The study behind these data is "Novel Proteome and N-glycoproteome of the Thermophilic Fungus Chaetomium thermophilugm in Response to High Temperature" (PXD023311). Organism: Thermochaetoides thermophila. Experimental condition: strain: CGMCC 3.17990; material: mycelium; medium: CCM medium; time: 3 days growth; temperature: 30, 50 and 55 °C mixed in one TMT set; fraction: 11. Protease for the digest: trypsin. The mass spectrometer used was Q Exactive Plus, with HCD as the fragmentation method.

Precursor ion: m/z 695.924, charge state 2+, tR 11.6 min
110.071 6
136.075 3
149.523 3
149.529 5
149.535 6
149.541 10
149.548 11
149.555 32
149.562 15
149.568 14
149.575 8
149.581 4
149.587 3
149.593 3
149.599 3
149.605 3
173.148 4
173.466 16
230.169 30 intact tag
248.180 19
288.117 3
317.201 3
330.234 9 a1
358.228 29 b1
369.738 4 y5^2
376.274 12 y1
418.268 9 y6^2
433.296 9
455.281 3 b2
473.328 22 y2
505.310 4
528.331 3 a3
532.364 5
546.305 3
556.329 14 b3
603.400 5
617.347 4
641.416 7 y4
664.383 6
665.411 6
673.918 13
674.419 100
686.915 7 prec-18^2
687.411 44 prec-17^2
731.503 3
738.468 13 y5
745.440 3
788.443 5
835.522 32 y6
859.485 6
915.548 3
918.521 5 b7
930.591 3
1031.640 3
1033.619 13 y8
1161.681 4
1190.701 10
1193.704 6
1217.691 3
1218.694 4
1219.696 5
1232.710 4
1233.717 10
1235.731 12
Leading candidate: [+229.1629]-QPTPPPAPK[+229.1629] [99%]
Intensity explained: 38%
Bonds covered: 7 of 8
Neutral mass: 1389.833 Da
Stretches of unproven order: P6-A7